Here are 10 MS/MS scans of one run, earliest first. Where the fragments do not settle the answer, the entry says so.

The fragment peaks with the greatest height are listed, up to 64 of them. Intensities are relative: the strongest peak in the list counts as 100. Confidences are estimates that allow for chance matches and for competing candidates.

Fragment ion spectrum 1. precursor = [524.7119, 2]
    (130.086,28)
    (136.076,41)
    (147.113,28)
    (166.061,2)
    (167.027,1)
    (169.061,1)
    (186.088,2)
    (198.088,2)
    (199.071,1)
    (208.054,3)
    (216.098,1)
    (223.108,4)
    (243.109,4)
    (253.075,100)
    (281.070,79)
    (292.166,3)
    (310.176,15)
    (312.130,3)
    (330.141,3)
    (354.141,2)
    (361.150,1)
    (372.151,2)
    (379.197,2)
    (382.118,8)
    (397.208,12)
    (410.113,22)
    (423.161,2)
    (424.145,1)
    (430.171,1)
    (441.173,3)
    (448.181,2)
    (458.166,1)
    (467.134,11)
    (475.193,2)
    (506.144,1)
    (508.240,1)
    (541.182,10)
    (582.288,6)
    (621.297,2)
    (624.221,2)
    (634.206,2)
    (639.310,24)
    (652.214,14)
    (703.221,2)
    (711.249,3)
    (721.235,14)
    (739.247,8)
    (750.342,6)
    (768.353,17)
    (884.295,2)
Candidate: C[Pyro-carbamidomethyl]HEGGQSYK - 0.75
Marked peaks:
mz,ion
147.113,y1 +K
310.176,y2 +Y
397.208,y3 +S
582.288,y5 +GQ
639.310,y6 +G
768.353,y7 +E
281.070,b2 +C[Pyro-carbamidomethyl]H
410.113,b3 +E
467.134,b4 +G
652.214,b6 +GQ
739.247,b7 +S
130.086,y1-NH3
292.166,y2-H2O
379.197,y3-H2O
508.240,y4-NH3
621.297,y6-H2O
750.342,y7-H2O
506.144,b5-H2O
634.206,b6-H2O
721.235,b7-H2O
884.295,b8-H2O
253.075,a2
382.118,a3
624.221,a6
711.249,a7
186.088,int(GQ)
198.088,int(QS-H2O)
216.098,int(QS)
243.109,int(GGQ)
330.141,int(GGQS)
372.151,int(EGGQ)
136.076,Y immonium

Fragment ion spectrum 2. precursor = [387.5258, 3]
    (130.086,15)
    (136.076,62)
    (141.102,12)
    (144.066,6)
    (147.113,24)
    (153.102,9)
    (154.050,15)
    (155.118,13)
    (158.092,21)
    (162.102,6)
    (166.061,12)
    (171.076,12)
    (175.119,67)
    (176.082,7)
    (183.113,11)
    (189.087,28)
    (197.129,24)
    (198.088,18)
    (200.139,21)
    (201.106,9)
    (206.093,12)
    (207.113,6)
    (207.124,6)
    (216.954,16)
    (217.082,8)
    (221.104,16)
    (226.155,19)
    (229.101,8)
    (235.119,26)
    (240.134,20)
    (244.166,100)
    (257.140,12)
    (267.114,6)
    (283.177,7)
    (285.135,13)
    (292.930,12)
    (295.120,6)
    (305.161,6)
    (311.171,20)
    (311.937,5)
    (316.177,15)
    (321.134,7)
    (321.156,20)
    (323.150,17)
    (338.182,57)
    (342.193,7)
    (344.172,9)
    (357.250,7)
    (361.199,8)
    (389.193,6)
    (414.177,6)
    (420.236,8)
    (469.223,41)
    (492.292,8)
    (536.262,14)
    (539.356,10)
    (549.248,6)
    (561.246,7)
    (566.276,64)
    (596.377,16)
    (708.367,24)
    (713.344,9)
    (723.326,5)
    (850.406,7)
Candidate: SEPHSEGLFR via the M+2 peak - 0.99
Marked peaks:
mz,ion
175.119,y1 +R
492.292,y4 +GLF
311.171,y5++ +E
708.367,y6 +S
536.262,y9++ +EPH
217.082,b2 +SE
158.092,y1-NH3
305.161,y2-NH3
189.087,a2

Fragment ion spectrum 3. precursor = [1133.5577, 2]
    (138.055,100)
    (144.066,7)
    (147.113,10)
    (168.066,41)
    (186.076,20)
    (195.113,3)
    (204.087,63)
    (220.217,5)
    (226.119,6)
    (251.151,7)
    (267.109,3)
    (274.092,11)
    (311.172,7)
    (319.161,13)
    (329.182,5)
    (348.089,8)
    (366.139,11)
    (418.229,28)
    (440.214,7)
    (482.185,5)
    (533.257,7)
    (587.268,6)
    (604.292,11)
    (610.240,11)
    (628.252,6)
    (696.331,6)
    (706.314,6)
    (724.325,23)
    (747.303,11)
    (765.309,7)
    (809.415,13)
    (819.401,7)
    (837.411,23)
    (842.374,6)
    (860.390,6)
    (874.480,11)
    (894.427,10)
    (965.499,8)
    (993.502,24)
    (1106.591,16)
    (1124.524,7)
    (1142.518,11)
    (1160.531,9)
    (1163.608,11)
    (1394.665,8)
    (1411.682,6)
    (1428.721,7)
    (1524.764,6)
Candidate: KAEEEHLGVLGPQLHADVGDK, carrying an aluminium ion in place of three protons (+23.958 Da) at an undetermined site - 0.90
Marked peaks:
mz,ion
147.113,y1 +K
319.161,y3 +GD
418.229,y4 +V
628.252,y6 +AD[Cation:Al]
765.309,y7 +H
1160.531,y11
329.182,b3 +KAE
587.268,b5 +EE
724.325,b6 +H
837.411,b7 +L
894.427,b8 +G
993.502,b9 +V
1106.591,b10 +L
1163.608,b11 +G
610.240,y6-H2O
747.303,y7-H2O
860.390,y8-H2O
1142.518,y11-H2O
1411.682,y14-H2O
1524.764,y15-H2O
311.172,b3-H2O
440.214,b4-H2O
706.314,b6-H2O
819.401,b7-H2O
696.331,a6
809.415,a7
226.119,int(PQ)
251.151,int(HL)
267.109,int(EH)
348.089,int(HAD[Cation:Al])

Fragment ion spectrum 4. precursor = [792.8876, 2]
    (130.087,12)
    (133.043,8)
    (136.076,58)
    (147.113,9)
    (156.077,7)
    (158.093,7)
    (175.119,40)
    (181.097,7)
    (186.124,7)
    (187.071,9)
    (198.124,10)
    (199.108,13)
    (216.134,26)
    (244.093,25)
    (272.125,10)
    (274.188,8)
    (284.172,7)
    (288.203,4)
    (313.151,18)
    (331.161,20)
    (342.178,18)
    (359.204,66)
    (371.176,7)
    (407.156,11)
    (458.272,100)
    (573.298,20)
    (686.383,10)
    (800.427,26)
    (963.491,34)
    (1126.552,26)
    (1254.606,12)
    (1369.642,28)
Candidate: SKDQYYNIDVPSR - 0.99
Marked peaks:
mz,ion
175.119,y1 +R
359.204,y3 +PS
458.272,y4 +V
573.298,y5 +D
686.383,y6 +I
800.427,y7 +N
963.491,y8 +Y
1126.552,y9 +Y
1254.606,y10 +Q
1369.642,y11 +D
216.134,b2 +SK
331.161,b3 +D
158.093,y1-NH3
342.178,y3-NH3
198.124,b2-H2O
199.108,b2-NH3
313.151,b3-H2O
244.093,int(DQ)
407.156,int(DQY)
136.076,Y immonium

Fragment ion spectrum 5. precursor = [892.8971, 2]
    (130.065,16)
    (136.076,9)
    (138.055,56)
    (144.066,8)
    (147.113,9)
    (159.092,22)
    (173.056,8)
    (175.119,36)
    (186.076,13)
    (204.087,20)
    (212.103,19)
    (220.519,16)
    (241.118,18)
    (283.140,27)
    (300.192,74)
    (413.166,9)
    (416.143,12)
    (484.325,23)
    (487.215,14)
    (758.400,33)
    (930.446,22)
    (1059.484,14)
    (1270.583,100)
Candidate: ADGDGVPNEGDNC[Carbamidomethyl]PLVR - 0.90
Marked peaks:
mz,ion
175.119,y1 +R
484.325,y4 +PLV
758.400,y6 +NC[Carbamidomethyl]
930.446,y8 +GD
1059.484,y9 +E
1270.583,y11 +PN
416.143,b5
173.056,int(DG)
212.103,int(PN)

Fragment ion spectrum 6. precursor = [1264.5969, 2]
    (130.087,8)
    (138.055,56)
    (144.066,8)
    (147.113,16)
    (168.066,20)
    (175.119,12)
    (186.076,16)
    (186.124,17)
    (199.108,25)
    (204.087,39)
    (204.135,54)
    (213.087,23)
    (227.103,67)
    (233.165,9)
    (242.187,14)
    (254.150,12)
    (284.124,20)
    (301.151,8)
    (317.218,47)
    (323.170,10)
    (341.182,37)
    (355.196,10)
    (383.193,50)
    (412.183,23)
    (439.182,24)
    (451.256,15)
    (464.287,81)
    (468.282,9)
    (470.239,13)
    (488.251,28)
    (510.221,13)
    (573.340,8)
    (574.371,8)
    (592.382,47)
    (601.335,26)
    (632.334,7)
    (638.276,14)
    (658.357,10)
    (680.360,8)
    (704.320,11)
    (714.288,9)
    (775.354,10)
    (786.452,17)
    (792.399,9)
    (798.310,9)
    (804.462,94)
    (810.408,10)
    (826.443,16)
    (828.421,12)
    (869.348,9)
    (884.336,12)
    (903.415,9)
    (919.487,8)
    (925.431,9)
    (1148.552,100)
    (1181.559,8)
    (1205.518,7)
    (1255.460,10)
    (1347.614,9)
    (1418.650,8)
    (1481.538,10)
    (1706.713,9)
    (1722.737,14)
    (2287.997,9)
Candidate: LKPEPDAQC[Carbamidomethyl]AAFQEDPDKFLGK with an aluminium ion in place of three protons (+23.958 Da); the site is not settled - 0.90
Marked peaks:
mz,ion
147.113,y1 +K
204.135,y2 +G
317.218,y3 +L
464.287,y4 +F
592.382,y5 +K
804.462,y7 +PD
919.487,y8 +D
1347.614,y11 +FQE[Cation:Al]
1418.650,y12 +A
242.187,b2 +LK
468.282,b4 +PE
680.360,b6 +PD
1181.559,b11
130.087,y1-NH3
186.124,y2-H2O
786.452,y7-H2O
451.256,b4-NH3
1706.713,b15-H2O
284.124,int(PDA)
341.182,int(PDK)
355.196,int(KPE)
412.183,int(PDAQ)
439.182,int(PEPD)
488.251,int(PDKF)
510.221,int(PEPDA)
601.335,int(PDKFL)
638.276,int(PEPDAQ)
658.357,int(PDKFLG)

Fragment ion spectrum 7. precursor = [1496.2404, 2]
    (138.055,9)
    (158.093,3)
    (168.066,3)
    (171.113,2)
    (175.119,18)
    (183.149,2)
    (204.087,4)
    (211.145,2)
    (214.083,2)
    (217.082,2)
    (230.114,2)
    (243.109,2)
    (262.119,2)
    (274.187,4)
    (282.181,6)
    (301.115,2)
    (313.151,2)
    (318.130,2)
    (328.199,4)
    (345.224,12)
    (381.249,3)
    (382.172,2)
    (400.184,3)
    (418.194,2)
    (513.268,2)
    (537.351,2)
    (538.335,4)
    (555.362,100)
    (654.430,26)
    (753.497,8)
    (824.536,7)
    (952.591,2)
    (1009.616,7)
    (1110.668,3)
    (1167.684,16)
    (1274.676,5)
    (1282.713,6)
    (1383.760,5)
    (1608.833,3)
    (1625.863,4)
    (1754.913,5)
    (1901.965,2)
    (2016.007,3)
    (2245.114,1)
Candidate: LSSGSVSETQNFEQNTDGTGQAVVPIAVR - 0.75
Marked peaks:
mz,ion
175.119,y1 +R
274.187,y2 +V
345.224,y3 +A
555.362,y5 +PI
654.430,y6 +V
753.497,y7 +V
824.536,y8 +A
952.591,y9 +Q
1009.616,y10 +G
1110.668,y11 +T
1167.684,y12 +G
1282.713,y13 +D
1383.760,y14 +T
1625.863,y16 +QN
1754.913,y17 +E
1901.965,y18 +F
2016.007,y19 +N
2245.114,y21 +TQ
158.093,y1-NH3
328.199,y3-NH3
538.335,y5-NH3
1608.833,y16-NH3
513.268,b6-H2O
171.113,int(AV)
183.149,int(PI-CO)
211.145,int(PI)
217.082,int(SE)
230.114,int(TQ)
243.109,int(QN)
262.119,int(NF)
282.181,int(PIA)
318.130,int(SET)
381.249,int(VPIA)

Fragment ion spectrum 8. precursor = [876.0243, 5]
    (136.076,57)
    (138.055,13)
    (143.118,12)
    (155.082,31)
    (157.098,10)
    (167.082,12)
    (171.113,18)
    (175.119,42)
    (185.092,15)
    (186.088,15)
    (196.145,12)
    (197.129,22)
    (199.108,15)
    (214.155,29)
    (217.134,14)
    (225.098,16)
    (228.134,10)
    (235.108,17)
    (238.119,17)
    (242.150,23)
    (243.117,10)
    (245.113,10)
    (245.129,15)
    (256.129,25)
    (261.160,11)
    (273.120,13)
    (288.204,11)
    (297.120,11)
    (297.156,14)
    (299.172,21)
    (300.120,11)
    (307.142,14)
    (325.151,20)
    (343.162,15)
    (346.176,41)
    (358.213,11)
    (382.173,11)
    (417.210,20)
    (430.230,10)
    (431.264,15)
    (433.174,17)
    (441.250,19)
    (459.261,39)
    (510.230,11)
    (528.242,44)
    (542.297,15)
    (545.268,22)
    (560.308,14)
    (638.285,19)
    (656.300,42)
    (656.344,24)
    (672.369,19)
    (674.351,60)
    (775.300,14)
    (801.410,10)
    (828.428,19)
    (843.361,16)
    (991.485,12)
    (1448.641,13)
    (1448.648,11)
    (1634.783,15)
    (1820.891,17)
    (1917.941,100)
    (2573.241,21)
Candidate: TPFITNPGYDNGNGIQLPGTSGQQPSVGQQMIFEEHGFRR via the M+1 peak - 0.45; else TPFITNPGYDN[Deamidated]GNGIQLPGTSGQQPSVGQQMIFEEHGFRR - 0.20; else TPFITNPGYDNGN[Deamidated]GIQLPGTSGQQPSVGQQMIFEEHGFRR - 0.20; else TPFITNPGYDNGNGIQ[Deamidated]LPGTSGQQPSVGQQMIFEEHGFRR - 0.05
Marked peaks under the best match:
mz,ion
175.119,y1 +R
672.369,y5
801.410,y6 +E
1634.783,y13
1820.891,y15 +SV
1917.941,y16 +P
2573.241,y23
199.108,b2 +TP
346.176,b3 +F
459.261,b4 +I
560.308,b5 +T
674.351,b6 +N
828.428,b8 +PG
991.485,b9 +Y
1448.641,b14
441.250,b4-H2O
542.297,b5-H2O
656.344,b6-H2O
171.113,a2
431.264,a4
155.082,int(PG)
157.098,int(VG)
167.082,int(PS-H2O)
185.092,int(PS)
186.088,int(GQ)
214.155,int(IQ-CO)
217.134,int(PF-CO)
238.119,int(PGT-H2O)
242.150,int(IQ)
245.129,int(PF)
256.129,int(PGT)
261.160,int(FI)
273.120,int(SGQ)
299.172,int(GIQ)
343.162,int(PGTS)
358.213,int(PFI)
433.174,int(PGYD)
528.242,int(PGTSGQ)
136.076,Y immonium

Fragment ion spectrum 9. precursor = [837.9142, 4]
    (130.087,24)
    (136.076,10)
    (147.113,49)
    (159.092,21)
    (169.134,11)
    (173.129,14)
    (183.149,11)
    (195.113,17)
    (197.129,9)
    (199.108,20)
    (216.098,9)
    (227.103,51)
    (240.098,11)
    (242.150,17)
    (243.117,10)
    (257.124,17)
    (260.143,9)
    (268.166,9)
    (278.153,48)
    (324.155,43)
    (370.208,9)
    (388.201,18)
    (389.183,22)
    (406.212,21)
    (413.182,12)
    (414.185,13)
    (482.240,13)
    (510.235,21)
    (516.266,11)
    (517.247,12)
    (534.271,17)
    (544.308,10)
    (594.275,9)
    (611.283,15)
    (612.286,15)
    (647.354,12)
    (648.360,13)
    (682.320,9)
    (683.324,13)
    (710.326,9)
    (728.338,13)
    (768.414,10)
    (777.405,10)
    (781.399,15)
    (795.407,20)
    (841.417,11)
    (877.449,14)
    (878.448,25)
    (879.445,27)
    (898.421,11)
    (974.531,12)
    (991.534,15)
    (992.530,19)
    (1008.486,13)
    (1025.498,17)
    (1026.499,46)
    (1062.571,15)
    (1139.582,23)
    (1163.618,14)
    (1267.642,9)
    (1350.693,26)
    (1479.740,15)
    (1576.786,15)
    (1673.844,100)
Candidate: HLDFNTLVDNISVDPVTGDLWVGC[Carbamidomethyl]HPN[Deamidated]GKK - 0.50
Marked peaks:
mz,ion
147.113,y1 +K
544.308,y5
898.421,y8 +GC[Carbamidomethyl]H
257.124,b4++
728.338,b6 +NT
841.417,b7 +L
130.087,y1-NH3
710.326,b6-H2O
159.092,W immonium

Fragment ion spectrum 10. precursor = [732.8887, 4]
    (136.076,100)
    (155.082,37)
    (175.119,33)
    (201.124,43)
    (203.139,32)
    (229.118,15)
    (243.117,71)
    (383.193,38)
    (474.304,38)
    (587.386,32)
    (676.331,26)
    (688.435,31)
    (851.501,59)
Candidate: EVTSDSGSIVVSGLTPGVEYVYTISVLR via the M+1 peak - 0.60
Marked peaks:
mz,ion
175.119,y1 +R
474.304,y4 +SVL
587.386,y5 +I
688.435,y6 +T
851.501,y7 +Y
229.118,b2 +EV
201.124,a2
155.082,int(PG)
383.193,int(PGVE)
136.076,Y immonium

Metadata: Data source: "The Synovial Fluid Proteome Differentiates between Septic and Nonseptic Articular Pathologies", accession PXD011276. The sample material stems from Equus caballus. Conditions of this sample: material: synovial fluid; health: osteoarthritis; extract: ProteoMiner low-abundance protein enrichment, on-bead tryptic digest. The protease here was trypsin. Spectra from Q Exactive.